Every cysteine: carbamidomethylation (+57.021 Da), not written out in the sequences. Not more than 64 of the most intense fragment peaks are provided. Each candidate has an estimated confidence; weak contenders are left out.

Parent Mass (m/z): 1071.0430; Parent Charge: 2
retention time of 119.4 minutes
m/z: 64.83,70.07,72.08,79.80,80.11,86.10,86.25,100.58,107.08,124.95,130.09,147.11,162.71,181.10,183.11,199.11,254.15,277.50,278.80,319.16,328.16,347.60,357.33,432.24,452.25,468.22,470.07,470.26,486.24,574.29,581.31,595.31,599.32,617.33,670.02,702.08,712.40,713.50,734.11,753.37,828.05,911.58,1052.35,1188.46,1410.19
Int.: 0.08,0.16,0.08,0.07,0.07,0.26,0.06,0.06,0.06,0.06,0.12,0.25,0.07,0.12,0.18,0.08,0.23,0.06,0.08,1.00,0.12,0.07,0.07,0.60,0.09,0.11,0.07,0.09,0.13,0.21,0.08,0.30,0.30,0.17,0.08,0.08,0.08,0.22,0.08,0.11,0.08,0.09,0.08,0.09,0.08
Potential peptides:
  LSAPTFLDNLQSTSAYLGDK 90%
Monoisotopic mass: 2140.0688 Da | Precursor error: +1.2 ppm | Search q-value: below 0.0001 | From protein: acetylornithine transaminase (CNAG_00622, J9VM27) | Protein positions: 358-377 | Taxon: Cryptococcus neoformans | Residues whose order the peaks leave open: L1-T5, L7-T13, S14-A15, G18-D19
Fragment assignments: 147.11 = y1 | 319.16 = y3 | 432.24 = y4 | 595.31 = y5 | 753.37 = y7 | 470.26 = b5 | 617.33 = b6 | 130.09 = y1-NH3 | 183.11 = b2-H2O | 254.15 = b3-H2O | 452.25 = b5-H2O | 599.32 = b6-H2O | 712.40 = b7-H2O | 181.10 = internal-PT-H2O | 199.11 = internal-PT | 574.29 = internal-PTFLD | 70.07 = imm. P | 86.10 = imm. L/I

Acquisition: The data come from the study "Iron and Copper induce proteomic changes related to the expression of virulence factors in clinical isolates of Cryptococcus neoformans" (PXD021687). The sample comes from Cryptococcus neoformans VNI. Cleaved with trypsin. Measured on Q Exactive HF.